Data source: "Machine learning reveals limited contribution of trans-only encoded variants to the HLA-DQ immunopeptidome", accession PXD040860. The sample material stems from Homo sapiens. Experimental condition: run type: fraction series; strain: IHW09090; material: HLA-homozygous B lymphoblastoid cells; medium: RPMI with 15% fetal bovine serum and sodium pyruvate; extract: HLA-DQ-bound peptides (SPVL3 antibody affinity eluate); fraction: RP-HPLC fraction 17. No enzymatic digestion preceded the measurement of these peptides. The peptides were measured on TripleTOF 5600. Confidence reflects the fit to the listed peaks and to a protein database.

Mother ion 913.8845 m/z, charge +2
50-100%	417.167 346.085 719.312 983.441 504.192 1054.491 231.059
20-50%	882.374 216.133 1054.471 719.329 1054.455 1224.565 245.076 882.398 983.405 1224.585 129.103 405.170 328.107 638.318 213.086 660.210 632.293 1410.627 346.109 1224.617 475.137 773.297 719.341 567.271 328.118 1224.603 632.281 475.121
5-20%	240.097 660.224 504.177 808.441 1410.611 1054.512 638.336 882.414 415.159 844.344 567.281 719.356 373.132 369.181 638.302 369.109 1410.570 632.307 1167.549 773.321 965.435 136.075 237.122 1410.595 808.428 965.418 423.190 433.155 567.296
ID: DDDEQGLATYSKSPDDA (almost certain, 99%)
Mods: none
Elemental formula: C74H111N19O35
Precursor mass error: +3.0 ppm
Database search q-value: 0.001
Source protein: Carboxypeptidase D (CPD, O75976)
Position in protein: 682-698
Species: Homo sapiens
Residues the ladder does not order: P14-A17
Matched peaks: immonium Y 136.075 | b2 231.059 | b3 346.085 | y4 417.167 | int(ATYS) 423.190 | b4 475.137 | y5 504.192 | y6 632.293 | b6 660.210 | y7 719.329 | b7 773.297 | b8 844.344 | y8 882.374 | y9-H2O 965.418 | y9 983.441 | y10 1054.471 | y11 1167.549 | y12 1224.565 | b13 1410.595